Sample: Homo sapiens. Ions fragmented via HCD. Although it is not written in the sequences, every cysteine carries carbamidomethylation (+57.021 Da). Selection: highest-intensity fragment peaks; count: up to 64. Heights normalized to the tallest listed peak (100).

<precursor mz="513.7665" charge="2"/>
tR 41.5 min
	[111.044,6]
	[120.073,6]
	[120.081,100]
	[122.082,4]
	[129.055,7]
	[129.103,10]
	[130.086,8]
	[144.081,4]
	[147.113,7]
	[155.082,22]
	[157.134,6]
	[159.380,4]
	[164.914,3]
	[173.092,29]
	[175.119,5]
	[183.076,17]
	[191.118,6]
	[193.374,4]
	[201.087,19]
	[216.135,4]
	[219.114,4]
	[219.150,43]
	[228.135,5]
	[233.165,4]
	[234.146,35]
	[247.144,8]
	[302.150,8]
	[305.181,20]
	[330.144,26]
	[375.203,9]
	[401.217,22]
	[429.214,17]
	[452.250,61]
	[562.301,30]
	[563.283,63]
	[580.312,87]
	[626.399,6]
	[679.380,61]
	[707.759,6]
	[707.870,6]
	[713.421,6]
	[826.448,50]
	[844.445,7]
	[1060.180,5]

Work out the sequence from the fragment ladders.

The uncharged mass of the precursor at m/z 513.7665 (2+) is 1025.518 Da.

Stepping through the y ions from the C-terminus, beginning from water plus a proton (19.018):
y1 147.113: +128.095 = K
y2 234.146: +87.033 = S
y3 305.181: +71.035 = A
y4 452.250: +147.069 = F
y5 580.312: +128.062 = Q
y6 679.380: +99.068 = V
y7 826.448: +147.068 = F
Taking the last y ion from MH+ leaves 200.08 = tentatively A + E, order unknown

Sequence with mass gaps: {200.08}FVQFASK.

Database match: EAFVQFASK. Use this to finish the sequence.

EA accounts for the 200.08 gap (calc. 200.080).
Whole peptide: calculated 1025.518 Da, measured 1025.518.

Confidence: 99%
What each peak is:
m/z 120.081: Imm-F
m/z 580.312: y5
m/z 563.283: y5-NH3
m/z 452.250: y4
m/z 679.380: y6
m/z 826.448: y7
m/z 219.150: int FV-CO
m/z 234.146: y2
m/z 562.301: y5-H2O
m/z 173.092: a2
m/z 330.144: b3-H2O
m/z 305.181: y3
m/z 201.087: b2
m/z 429.214: b4-H2O
m/z 183.076: b2-H2O
m/z 129.103: y1-H2O
m/z 375.203: int FVQ
m/z 130.086: y1-NH3
m/z 247.144: int FV
m/z 147.113: y1
m/z 191.118: int AF-CO
m/z 228.135: int VQ
m/z 219.114: int AF
m/z 216.135: y2-H2O